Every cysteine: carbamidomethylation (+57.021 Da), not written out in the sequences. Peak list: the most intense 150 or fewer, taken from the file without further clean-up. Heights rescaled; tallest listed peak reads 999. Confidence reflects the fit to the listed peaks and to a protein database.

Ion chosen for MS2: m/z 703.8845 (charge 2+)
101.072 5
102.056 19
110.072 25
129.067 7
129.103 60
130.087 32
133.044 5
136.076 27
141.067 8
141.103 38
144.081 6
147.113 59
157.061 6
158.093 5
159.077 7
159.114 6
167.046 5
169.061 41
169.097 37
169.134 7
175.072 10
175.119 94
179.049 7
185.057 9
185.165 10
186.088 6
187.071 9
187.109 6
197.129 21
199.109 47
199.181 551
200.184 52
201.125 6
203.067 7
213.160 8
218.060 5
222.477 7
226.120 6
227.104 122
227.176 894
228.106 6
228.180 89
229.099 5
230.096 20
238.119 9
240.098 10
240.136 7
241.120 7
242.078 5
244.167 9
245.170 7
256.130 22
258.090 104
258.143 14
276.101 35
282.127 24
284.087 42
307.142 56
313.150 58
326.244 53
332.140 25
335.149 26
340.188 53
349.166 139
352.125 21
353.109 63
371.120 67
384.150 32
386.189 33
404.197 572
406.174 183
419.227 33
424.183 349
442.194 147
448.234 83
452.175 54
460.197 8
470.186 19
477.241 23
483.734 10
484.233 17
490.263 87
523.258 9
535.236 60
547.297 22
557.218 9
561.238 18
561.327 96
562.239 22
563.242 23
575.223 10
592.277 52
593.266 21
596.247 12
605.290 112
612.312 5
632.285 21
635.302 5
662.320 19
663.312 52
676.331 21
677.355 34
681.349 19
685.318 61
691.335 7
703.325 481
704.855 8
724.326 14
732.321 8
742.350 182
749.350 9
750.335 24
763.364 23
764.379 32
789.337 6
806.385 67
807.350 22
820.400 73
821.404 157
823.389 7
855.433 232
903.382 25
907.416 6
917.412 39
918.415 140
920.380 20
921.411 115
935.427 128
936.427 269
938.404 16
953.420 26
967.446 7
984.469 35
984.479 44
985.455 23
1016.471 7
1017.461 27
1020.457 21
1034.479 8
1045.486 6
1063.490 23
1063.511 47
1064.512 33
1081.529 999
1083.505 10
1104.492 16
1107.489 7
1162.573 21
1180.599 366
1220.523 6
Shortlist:
1. IIVPELHDASGQK | very strong
Calculated mass: 1405.7565 Da
Mass error: -1.5 ppm
Taxon: Sordaria macrospora
Precursor neutral mass: 1405.754 Da
Termini: one end was not made by the enzyme
Ions assigned:
147.113	y(1)
419.227	y(4)
490.263	y(5)
605.290	y(6)
742.350	y(7)
855.433	y(8)
984.479	y(9)
1081.529	y(10)
1180.599	y(11)
227.176	b(2)
326.244	b(3)
129.103	y(1)-H2O
130.087	y(1)-NH3
258.143	y(2)-NH3
967.446	y(9)-NH3
483.734	y(9)-H2O++
484.233	y(9)-NH3++
1063.511	y(10)-H2O
199.181	a(2)
141.067	AS-H2O internal
158.093	GQ-CO internal
159.077	AS internal
169.134	VP-CO internal
185.165	IV-CO internal
186.088	GQ internal
187.071	DA internal
197.129	VP internal
199.109	PE-CO internal
213.160	IV internal
227.104	PE internal
340.188	PEL internal
592.277	PELHD internal
663.312	PELHDA internal
101.072	imm Q
102.056	imm E
110.072	imm H
200.184	a(2) M+1
228.106	PE internal M+1
228.180	b(2) M+1
1064.512	y(10)-H2O M+1

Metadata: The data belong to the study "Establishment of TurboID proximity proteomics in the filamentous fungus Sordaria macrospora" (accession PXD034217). Sample species: Sordaria macrospora. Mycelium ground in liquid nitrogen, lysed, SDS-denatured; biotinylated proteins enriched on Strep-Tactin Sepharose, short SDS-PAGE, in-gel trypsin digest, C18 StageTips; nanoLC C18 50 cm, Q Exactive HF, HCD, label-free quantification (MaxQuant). Experimental condition: material: mycelium; medium: Sordaria Westergaard's medium with 50 nM biotin and 40 mg/L arginine; time: 4 days growth; treatment: biotin boost 10 µM, 30 min; extract: biotin affinity purification (Strep-Tactin). Digestion of the proteins employed trypsin. MS used: Q Exactive HF. The peak lists were processed by MaxQuant, which moves fragments of known charge to their 1+ m/z.